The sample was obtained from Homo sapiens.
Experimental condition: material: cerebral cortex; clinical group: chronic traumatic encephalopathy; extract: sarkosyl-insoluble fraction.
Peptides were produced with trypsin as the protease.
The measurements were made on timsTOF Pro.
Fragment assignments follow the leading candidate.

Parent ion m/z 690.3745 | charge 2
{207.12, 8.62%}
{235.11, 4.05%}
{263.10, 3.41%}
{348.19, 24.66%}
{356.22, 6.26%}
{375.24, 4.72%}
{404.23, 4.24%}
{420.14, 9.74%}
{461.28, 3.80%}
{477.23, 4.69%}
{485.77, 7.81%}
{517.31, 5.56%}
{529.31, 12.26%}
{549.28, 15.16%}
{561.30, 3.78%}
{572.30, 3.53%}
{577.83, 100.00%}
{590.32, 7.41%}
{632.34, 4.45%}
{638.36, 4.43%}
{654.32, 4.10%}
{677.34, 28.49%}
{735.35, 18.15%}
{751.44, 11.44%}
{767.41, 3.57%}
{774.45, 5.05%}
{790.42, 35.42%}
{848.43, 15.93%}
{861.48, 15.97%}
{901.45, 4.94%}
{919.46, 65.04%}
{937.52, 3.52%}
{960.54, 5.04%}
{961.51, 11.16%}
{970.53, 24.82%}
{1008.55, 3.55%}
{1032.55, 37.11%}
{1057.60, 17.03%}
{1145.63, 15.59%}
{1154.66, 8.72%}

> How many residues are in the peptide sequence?
Number of residues: 11.

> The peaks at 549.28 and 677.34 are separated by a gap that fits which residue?
Delta = 128.06; match: glutamine (Q) (residue mass 128.06).

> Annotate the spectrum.
375.24 (y3 +ISR), 549.28 (y4 +C[Propionamide]), 677.34 (y5 +Q), 790.42 (y6 +I), 919.46 (y7 +E), 1032.55 (y8 +I), 1145.63 (y9 +L), 348.19 (b3 +SFL), 461.28 (b4 +I), 590.32 (b5 +E), 901.45 (y7-H2O), 572.30 (b5-H2O), 207.12 (a2)

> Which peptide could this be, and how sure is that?
SFLIEIQC[Propionamide]ISR (near certain, 99%)

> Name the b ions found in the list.
b3, b4 and b5.

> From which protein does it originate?
Caveolin-1 (CAV1, Q03135), residues 136 to 146.